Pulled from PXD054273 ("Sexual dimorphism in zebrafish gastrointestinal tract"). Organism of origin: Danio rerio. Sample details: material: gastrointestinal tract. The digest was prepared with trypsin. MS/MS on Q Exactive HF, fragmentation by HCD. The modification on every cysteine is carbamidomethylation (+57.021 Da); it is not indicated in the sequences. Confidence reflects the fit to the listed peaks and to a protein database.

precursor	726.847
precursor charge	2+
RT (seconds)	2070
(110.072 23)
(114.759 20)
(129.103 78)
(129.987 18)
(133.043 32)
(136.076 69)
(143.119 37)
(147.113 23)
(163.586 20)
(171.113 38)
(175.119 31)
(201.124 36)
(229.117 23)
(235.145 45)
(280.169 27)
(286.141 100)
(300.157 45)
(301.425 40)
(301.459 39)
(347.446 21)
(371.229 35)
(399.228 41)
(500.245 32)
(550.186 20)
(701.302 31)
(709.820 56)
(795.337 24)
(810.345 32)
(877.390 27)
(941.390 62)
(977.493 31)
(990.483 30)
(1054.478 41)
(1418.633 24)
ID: VADLLMYM[+15.9949]HSKE (confidence 98%)
PTMs: oxidation on M8 | Molecular formula: C63H101N15O20S2 | Share of listed intensity explained: 47% | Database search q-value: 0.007 | Source protein: Glyceraldehyde-3-phosphate dehydrogenase 2 (gapdh-2, Q5MJ86) | Protein positions: 324-335 | Species: Danio rerio | Measured neutral mass: 1451.679 Da | Order not fixed by the main ion series: V1-A2, Y7-M8, H9-E12
Annotated peaks:
500.245 y4
810.345 y6
941.390 y7
1054.478 y8
171.113 b2
286.141 b3
399.228 b4
877.390 y7-CH4SO
143.119 a2
371.229 a4
300.157 internal ADL
110.072 immonium H
136.076 immonium Y